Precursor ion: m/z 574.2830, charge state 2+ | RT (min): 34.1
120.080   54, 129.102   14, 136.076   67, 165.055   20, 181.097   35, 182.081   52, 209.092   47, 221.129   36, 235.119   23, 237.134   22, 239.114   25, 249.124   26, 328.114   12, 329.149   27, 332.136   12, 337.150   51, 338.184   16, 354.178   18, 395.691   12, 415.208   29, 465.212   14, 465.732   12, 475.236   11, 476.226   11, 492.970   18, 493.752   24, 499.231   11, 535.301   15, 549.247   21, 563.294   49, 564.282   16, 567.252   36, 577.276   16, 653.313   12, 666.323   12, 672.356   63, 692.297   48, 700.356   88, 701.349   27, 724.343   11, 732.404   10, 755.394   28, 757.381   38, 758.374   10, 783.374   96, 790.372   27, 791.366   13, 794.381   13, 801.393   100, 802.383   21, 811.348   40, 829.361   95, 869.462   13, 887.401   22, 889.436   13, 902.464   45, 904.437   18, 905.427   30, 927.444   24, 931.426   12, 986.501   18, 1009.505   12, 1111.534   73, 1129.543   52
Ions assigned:
120.080  immonium F
136.076  immonium Y
182.081  y1
209.092  b2-17
329.149  y2
337.150  b3-17
338.184  internal VHT
354.178  b3
465.212  b4-17
475.236  b8-17^2
549.247  y4-18
563.294  b5-18
564.282  b5-17
567.252  y4
666.323  y5
700.356  b6-18
794.381  y6
801.393  b7-18
802.383  b7-17
904.437  y7-18
Suggested sequence: QPQQVHTFY, 99%
Mods: none
Calculated mass: 1146.5458 Da
Intensity explained: 38%
Bonds covered: 5 of 8
Source protein: Exportin-1 (XPO1, O14980)
Location: 626-634
Order not shown by the fragments: Q1-Q3, H6-T7

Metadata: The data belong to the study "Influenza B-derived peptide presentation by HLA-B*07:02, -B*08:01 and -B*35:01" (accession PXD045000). The sample was prepared from Homo sapiens. Cryomilled cell lysis, HLA-I immunoaffinity purification with W6/32, acid elution, RP-HPLC fractionation pooled into 9 pools, iRT peptides spiked; DDA LC-MS/MS on Q Exactive Plus. Experimental condition: strain: C1R.B*35:01; material: B-lymphoblastoid cells; genotype: transfected with HLA-B*35:01; treatment: uninfected; extract: HLA class I peptides immunopurified with W6/32 antibody; fraction: pool 4. Was there a digestion step? No, the peptides were measured without protease treatment.